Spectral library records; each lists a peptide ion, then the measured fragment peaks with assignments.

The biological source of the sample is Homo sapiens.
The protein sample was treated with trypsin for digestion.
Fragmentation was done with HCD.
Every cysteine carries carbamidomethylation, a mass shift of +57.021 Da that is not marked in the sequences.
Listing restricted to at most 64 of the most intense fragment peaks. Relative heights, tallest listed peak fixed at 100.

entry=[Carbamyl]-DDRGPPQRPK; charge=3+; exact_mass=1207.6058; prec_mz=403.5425
# mz	Abund	ion
129.102	14	y(1)-H2O
130.087	5	y(1)-NH3
131.045	6	a(1)
147.113	8	y(1)
155.118	6
157.108	3
159.040	5	b(1)
175.119	12
187.108	10
194.085	5
203.121	4
214.130	4	int. RG
215.588	3	b(3)++
222.596	4
226.119	4	int. PQ
226.156	4	y(2)-H2O
230.150	3
244.166	13	y(2)
255.109	3
268.141	7
272.136	4	int. DR
285.168	4	int. QR
288.203	7
295.152	3
295.653	8
301.163	5
313.194	3	y(5)++
329.158	28	int. DRG
350.866	5	y(9)+++
365.194	5
382.220	15	int. PQR
383.241	3	y(3)-NH3
387.164	5
400.230	5
400.267	11	y(3)
413.142	3	b(3)-NH3
416.190	4
422.216	3
430.169	16	b(3)
444.184	26
459.195	16	a(4)
461.750	4
468.281	3	y(8)++
468.783	3	y(8)++ iso1
469.179	6	b(4)-H2O
470.163	12	b(4)-NH3
487.190	100	b(4)
492.242	5
493.244	6
497.283	11
510.317	4	y(4)-H2O
511.299	11	y(4)-NH3
517.281	5	y(9)-NH3++
519.258	3
525.795	13	y(9)++
528.326	29	y(4)
573.381	5
589.295	3
590.298	14
590.342	6
607.367	3
608.352	11	y(5)-NH3
625.379	85	y(5)
704.419	3
ID confidence: 0.99

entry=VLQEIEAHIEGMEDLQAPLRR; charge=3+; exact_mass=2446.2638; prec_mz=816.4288
# mz	Abund	ion
101.072	52	imm(Q)
110.072	25	imm(H)
120.081	21
129.103	33
130.087	10
136.076	32
147.113	25
169.098	24	int. AP
171.113	14
175.119	39	y(1)
185.165	99	a(2)
199.108	18
201.124	10
209.104	13	int. AH
213.087	10
213.160	48	b(2)
230.114	10	int. QE-CO
242.150	24	int. LQ
244.093	12
252.135	10
258.109	36	int. QE
270.145	47
282.181	14	int. APL
341.219	31	b(3)
355.235	13
371.193	27	int. LQE
383.229	31
395.266	10
397.256	10
427.272	46	y(7)++
470.261	36	b(4)
496.314	26
579.205	19
595.381	23
631.341	10
637.813	36
643.339	17	y(11)++
707.859	22	y(12)++
729.386	16
734.037	12
739.708	38
740.039	100
745.712	20	y(19)+++
760.394	11
764.403	26	y(13)++
766.393	11	b(7)-NH3
783.407	40	y(20)+++
832.932	50	y(14)++
853.540	19	y(7)
861.450	26
868.450	56	y(15)++
924.470	13
932.971	93	y(16)++
946.505	11
989.513	80	y(17)++
1045.031	16	y(18)-H2O++
1046.528	46
1054.035	89	y(18)++
1075.547	16
1109.554	41	y(19)-NH3++
1118.065	66	y(19)++
1173.581	17
1174.600	14	y(20)++
1274.622	33
ID confidence: 0.99

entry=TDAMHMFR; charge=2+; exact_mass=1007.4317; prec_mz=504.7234
# mz	Abund	ion
101.072	2
104.053	7	imm(M)
110.072	33	imm(H)
120.081	3	imm(F)
127.087	6
129.066	11
129.103	3
136.076	8
145.061	2
145.097	4
158.093	3	y(1)-NH3
159.077	4	int. DA-CO
171.077	23
173.056	5
175.090	7
175.119	28	y(1)
187.072	3	int. DA
189.087	26	a(2)
193.109	4
199.072	3	b(2)-H2O
207.113	5
217.082	79	b(2)
221.880	3
235.108	2
241.112	5	int. MH-CO
251.122	2
252.081	2
260.125	3	a(3)
269.107	18	int. MH
274.188	5
288.119	57	b(3)
295.647	71	y(4)++
305.162	4	y(2)-NH3
322.188	23	y(2)
325.151	4
340.144	8	int. AMH
361.168	22	y(5)++
379.168	5
396.686	28	y(6)++
400.147	3	int. MHM
436.202	4	y(3)-NH3
445.196	2	y(7)-H2O++
453.228	64	y(3)
454.200	23	y(7)++
455.171	3	int. DAMH
471.184	3	int. AMHM
495.719	8	precursor-H2O++
517.266	2
528.224	7	a(5)
538.209	2	b(5)-H2O
555.251	2
556.219	6	b(5)
573.260	8	y(4)-NH3
581.789	3
590.287	100	y(4)
638.327	3
687.261	2	b(6)
704.301	3	y(5)-NH3
721.328	43	y(5)
775.339	4	y(6)-NH3
792.365	51	y(6)
890.365	2	y(7)-NH3
907.392	19	y(7)
917.379	3
ID confidence: 0.99